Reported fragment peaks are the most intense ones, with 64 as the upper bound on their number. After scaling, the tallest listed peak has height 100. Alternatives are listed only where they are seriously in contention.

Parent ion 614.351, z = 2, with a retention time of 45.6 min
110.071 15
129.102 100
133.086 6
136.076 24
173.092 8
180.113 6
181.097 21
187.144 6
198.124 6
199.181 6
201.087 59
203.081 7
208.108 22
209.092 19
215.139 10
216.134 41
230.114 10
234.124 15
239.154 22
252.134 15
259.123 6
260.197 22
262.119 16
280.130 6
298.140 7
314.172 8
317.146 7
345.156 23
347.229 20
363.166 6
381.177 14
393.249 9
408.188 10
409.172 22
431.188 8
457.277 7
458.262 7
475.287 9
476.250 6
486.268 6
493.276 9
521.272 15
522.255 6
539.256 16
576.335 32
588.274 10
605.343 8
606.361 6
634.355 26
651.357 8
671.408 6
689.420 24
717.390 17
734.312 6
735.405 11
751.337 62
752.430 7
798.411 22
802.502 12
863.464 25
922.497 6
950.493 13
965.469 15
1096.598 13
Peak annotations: 260.197 y2; 347.229 y3; 475.287 y4; 576.335 y5; 689.420 y6; 802.502 y7; 1096.598 b10; 457.277 y4-H2O; 458.262 y4-NH3; 671.408 y6-H2O; 208.108 b2-H2O; 209.092 b2-NH3; 280.130 b3-NH3; 408.188 b4-H2O; 409.172 b4-NH3; 521.272 b5-H2O; 522.255 b5-NH3; 634.355 b6-H2O; 735.405 b7-H2O; 863.464 b8-H2O; 950.493 b9-H2O; 198.124 a2; 605.343 prec-H2O 2+; 298.140 internal-PAE; 314.172 internal-AEI; 317.146 internal-TQS
Putative peptide: QPAEIITQSKL
Assignment confidence: 0.99
Theoretical neutral mass: 1226.6871 Da | Cleavages seen: 7 of 10 | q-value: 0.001 | Source protein: Cas scaffolding protein family member 4 (CASS4, Q9NQ75) | Location: 698-708 | Organism: Homo sapiens | Stretches of unproven order: Q1-E4

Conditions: Species sampled: Homo sapiens. Experimental condition: material: lung tumor tissue; clinical group: non-small cell lung carcinoma; extract: MHC class I immunoprecipitation (W6/32), eluted peptides. Which protease was used? None; the peptides were measured undigested. The spectra were recorded on orbitrap.